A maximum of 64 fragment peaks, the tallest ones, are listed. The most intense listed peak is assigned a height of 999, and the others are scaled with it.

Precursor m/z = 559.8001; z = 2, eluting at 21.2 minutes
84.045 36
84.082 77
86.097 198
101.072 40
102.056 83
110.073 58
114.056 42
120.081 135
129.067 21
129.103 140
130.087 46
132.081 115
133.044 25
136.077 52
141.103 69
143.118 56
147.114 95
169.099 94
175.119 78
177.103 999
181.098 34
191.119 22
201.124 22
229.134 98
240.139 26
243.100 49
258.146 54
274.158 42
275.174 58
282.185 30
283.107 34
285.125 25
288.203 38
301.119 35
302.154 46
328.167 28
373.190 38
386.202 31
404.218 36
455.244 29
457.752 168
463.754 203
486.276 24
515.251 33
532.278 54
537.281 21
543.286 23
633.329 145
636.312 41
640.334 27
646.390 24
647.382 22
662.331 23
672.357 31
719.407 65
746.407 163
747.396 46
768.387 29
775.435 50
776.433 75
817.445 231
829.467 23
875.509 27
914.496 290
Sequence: [+57.0215]-FPALTQEQK - 0.85; alternatively none of these - 0.15
Modified residues: carbamidomethylation on the N-terminus
Molecular formula: C50H79N13O16
Calculated monoisotopic mass: 1117.5768 Da
Intensity explained: 69%
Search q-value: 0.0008
Protein match: Fructose-bisphosphate aldolase B (ALDOB, P05062)
Protein positions: 5-13
Peak assignments: a1 = 177.103 | y8 = 914.496 | y7 = 817.445 | immonium L/I = 86.097 | y8++ = 457.752 | y6 = 746.407 | y5 = 633.329 | y1-H2O = 129.103 | immonium F = 120.081 | y1 = 147.114 | internal-PA = 169.099 | immonium E = 102.056 | immonium K-NH3 = 84.082 | internal-PA-CO = 141.103 | y2 = 275.174 | y4 = 532.278 | y2-NH3 = 258.146 | y1-NH3 = 130.087 | b2 = 302.154 | a2 = 274.158 | immonium Q = 101.072 | b3 = 373.190 | immonium E-H2O = 84.045 | y3 = 404.218 | y4-NH3 = 515.251 | y3-H2O = 386.202 | internal-PAL = 282.185 | internal-PALTQE = 640.334 | b4 = 486.276

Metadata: This sample is of Homo sapiens origin. Conditions of this sample: material: kidney biopsy, formalin-fixed paraffin-embedded; clinical group: focal segmental glomerulosclerosis (children). Protease: trypsin. The instrument in this experiment was Q Exactive HF; ions were fragmented by HCD.